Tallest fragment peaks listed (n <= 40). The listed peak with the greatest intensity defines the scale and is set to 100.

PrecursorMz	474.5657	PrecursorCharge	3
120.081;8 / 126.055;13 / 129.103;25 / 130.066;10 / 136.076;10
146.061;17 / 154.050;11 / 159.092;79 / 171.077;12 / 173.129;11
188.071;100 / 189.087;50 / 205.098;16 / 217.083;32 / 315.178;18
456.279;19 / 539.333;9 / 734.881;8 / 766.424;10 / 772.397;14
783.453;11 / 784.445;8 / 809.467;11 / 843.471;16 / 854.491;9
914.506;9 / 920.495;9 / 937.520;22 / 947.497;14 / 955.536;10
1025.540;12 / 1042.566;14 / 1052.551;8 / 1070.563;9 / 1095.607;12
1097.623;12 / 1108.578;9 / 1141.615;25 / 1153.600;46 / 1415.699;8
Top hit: SEAERKAVQAM[+15.9949]W (good)
Modified residues: oxidation on M11
Error: -1.1 ppm
Bond coverage: 4 of 11
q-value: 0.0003
Protein: Cytoglobin (CYGB, Q8WWM9)
Observed mass: 1420.675 Da
Order not shown by the fragments: S1-E2, A3-A7, V8-A10
Annotated peaks:
120.081;8 none / 126.055;13 none / 129.103;25 none / 130.066;10 none / 136.076;10 none
146.061;17 none / 154.050;11 none / 159.092;79 Imm-W / 171.077;12 none / 173.129;11 none
188.071;100 none / 189.087;50 a2 / 205.098;16 y1 / 217.083;32 b2 / 315.178;18 none
456.279;19 none / 539.333;9 none / 734.881;8 none / 766.424;10 none / 772.397;14 b7
783.453;11 none / 784.445;8 none / 809.467;11 none / 843.471;16 none / 854.491;9 none
914.506;9 none / 920.495;9 none / 937.520;22 none / 947.497;14 none / 955.536;10 none
1025.540;12 none / 1042.566;14 a10 / 1052.551;8 b10-H2O / 1070.563;9 b10 / 1095.607;12 none
1097.623;12 none / 1108.578;9 none / 1141.615;25 y10-CH4SO / 1153.600;46 b11-CH4SO / 1415.699;8 none

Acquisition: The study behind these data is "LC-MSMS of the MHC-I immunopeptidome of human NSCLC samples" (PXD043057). The sample under study is from Homo sapiens. Sample details: material: lung tumor tissue; clinical group: non-small cell lung carcinoma; extract: MHC class I immunoprecipitation (W6/32), eluted peptides. No enzymatic digestion preceded the measurement of these peptides. Mass spectrometer: orbitrap.